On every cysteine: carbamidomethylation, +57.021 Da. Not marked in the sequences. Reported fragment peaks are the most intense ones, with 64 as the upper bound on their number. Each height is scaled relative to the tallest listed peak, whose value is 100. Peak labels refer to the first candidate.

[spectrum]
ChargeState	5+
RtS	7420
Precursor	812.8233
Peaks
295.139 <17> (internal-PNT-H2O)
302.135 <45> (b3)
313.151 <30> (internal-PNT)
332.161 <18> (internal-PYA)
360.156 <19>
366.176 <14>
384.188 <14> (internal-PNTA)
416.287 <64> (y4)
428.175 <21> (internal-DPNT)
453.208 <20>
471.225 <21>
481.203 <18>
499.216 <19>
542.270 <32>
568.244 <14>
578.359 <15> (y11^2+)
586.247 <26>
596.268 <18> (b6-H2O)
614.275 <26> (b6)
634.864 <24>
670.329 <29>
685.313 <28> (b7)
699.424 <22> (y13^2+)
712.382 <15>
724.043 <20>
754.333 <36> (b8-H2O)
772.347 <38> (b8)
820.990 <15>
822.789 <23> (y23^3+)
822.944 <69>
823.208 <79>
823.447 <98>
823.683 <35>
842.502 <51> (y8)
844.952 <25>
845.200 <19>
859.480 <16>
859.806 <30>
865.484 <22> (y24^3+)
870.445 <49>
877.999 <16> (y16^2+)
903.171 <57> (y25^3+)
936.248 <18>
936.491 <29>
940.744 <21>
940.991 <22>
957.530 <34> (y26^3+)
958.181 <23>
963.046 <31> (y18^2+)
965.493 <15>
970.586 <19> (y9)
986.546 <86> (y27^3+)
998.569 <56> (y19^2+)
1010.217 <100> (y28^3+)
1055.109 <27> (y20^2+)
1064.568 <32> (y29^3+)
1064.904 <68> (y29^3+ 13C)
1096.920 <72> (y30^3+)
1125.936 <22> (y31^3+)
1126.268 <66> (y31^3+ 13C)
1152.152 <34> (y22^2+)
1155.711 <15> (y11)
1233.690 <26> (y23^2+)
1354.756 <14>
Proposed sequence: SVDPNTASPYASYLQYGHIAGIDEILEGKKPITDLGVK
Confidence: 0.99
PTMs: none | Formula: C183H287N45O59 | Explained intensity: 60% | Bonds covered: 21 of 37 | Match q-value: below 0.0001 | Neutral mass: 4059.080 Da | Order not shown by the fragments: S1-D3, P4-T6, G17-H18, G21-I22, D23-I25, L26-E27, G28-K29, P31-D34, L35-K38

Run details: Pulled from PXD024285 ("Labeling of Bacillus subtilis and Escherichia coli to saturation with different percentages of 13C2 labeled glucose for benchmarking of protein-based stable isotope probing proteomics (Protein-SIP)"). The study's record names Escherichia coli and Bacillus subtilis subsp. subtilis 6051-HGW. The proteins underwent trypsin digestion. Spectra were recorded on Q Exactive Plus using HCD fragmentation.